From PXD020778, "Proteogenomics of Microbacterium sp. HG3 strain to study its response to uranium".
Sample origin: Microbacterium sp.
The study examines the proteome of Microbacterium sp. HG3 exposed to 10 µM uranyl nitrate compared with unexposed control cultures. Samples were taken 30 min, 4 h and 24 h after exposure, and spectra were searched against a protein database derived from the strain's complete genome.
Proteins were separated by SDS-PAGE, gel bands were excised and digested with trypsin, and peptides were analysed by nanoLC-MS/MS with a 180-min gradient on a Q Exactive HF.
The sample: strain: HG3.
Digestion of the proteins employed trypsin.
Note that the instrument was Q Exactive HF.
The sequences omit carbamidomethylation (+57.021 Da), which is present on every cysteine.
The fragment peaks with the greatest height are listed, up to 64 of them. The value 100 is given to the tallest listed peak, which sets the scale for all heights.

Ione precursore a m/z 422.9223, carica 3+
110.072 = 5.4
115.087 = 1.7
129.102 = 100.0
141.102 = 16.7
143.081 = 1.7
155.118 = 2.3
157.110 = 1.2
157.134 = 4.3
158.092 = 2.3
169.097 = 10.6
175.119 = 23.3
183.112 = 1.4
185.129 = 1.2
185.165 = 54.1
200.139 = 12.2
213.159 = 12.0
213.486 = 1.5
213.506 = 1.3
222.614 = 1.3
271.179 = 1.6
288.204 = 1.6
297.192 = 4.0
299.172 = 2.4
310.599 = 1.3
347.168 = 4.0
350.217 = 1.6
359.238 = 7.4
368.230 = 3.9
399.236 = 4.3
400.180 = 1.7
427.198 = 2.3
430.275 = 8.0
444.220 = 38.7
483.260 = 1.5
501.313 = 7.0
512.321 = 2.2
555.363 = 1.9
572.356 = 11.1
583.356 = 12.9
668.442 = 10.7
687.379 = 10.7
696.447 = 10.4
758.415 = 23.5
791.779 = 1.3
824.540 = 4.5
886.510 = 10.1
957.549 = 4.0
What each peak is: y1 at 175.12, y2 at 288.20, y3 at 359.24, y4 at 430.28, y5 at 501.31, y6 at 572.36, y7 at 687.38, y8 at 758.42, y9 at 886.51, y10 at 957.55, b2 at 213.16, y1-H2O at 157.11, y1-NH3 at 158.09, y2-NH3 at 271.18, a2 at 185.17, int PAK at 297.19, int PAKA at 368.23, int PAKAD at 483.26
Top hit: IVPAKADAAAALR (0.99)
Modified residues: none; Chemical formula: C56H99N17O16; Calculated monoisotopic mass: 1265.7456 Da; Precursor error: -0.4 ppm; Explained intensity: 42%; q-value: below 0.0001
Likely also present: RIELALKPGDR (3+), giving y3 at 347.17, b3 at 399.24, y4 at 444.22, b4 at 512.32, b5 at 583.36, b7 at 824.54